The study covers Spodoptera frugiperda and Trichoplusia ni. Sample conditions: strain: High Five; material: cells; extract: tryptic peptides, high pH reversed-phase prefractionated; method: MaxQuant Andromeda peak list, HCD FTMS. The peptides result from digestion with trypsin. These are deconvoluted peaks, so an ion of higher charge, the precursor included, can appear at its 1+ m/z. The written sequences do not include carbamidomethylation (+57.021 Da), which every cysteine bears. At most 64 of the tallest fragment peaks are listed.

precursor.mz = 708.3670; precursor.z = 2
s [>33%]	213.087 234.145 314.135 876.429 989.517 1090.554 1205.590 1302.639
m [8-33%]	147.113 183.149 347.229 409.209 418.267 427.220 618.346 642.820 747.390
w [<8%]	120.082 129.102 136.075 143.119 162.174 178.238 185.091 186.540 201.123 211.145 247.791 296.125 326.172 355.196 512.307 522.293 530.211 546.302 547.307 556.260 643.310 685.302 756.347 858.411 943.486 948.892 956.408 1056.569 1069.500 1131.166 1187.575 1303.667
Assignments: 147.113 is y(1) +K | 234.145 is y(2) +S | 347.229 is y(3) +L | 418.267 is y(4) +A | 547.307 is y(5) +E | 618.346 is y(6) +A | 747.390 is y(7) +E | 876.429 is y(8) +E | 989.517 is y(9) +I | 1090.554 is y(10) +T | 1205.590 is y(11) +D | 1302.639 is y(12) +P | 211.145 is b(2) +LP | 326.172 is b(3) +D | 427.220 is b(4) +T | 1069.500 is b(10) | 129.102 is y(1)-H2O | 858.411 is y(8)-H2O | 1187.575 is y(11)-H2O | 642.820 is y(12)-H2O(2+) | 643.310 is y(12)-NH3(2+) | 409.209 is b(4)-H2O | 522.293 is b(5)-H2O | 183.149 is a(2) | 185.091 is PD-CO internal | 201.123 is LS internal | 213.087 is PD internal | 296.125 is PDT-H2O internal | 314.135 is PDT internal | 556.260 is PDTIE internal | 685.302 is PDTIEE internal
Likeliest peptide: LPDTIEEAEALSK
Posterior probability: 0.99
PTMs: none
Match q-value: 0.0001
Protein's organism: Trichoplusia ni
Neutral mass: 1414.719 Da
Order not fixed by the main ion series: none